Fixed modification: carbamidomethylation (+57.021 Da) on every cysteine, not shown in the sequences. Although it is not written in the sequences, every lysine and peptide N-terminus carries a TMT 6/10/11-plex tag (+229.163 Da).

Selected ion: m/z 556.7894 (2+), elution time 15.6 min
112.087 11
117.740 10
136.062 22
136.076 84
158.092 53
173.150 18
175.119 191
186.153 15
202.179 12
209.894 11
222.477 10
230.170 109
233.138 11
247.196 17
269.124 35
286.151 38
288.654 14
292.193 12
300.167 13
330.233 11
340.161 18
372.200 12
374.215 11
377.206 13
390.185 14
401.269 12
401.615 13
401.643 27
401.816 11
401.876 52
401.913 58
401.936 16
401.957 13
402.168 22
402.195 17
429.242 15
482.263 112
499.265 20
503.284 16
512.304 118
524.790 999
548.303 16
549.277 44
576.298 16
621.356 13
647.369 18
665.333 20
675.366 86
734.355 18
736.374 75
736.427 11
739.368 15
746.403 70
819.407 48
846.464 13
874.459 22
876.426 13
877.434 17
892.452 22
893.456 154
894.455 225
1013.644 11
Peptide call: M(+15.99)AQYAQR
Confidence: confident, 98%
Lower-ranked matches: none
Monoisotopic mass: 1111.5647 Da
Matched intensity: 61%
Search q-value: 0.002
Protein match: DIS3 homolog, exosome endoribonuclease and 3'-5' exoribonuclease (Dis3, F7EPZ4)
Position in protein: 891-897
Order not shown by the fragments: A5-Q6
Explained peaks: 175.119 = y(1) | 374.215 = y(3) | 665.333 = y(5) | 736.374 = y(6) | 377.206 = b(1) | 576.298 = b(3) | 739.368 = b(4) | 158.092 = y(1)-NH3 | 286.151 = y(2)-NH3 | 512.304 = b(3)-CH4SO | 675.366 = b(4)-CH4SO | 746.403 = b(5)-CH4SO | 874.459 = b(6)-CH4SO | 548.303 = a(3) | 524.790 = precursor-CH4SO²⁺ | 112.087 = immonium R-NH3 | 136.076 = immonium Y | 230.170 = intact tag

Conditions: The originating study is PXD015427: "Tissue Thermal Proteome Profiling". Sample origin: Rattus norvegicus. Digestion: trypsin. The peptide ions were fragmented by HCD; the mass spectrometer was Q Exactive.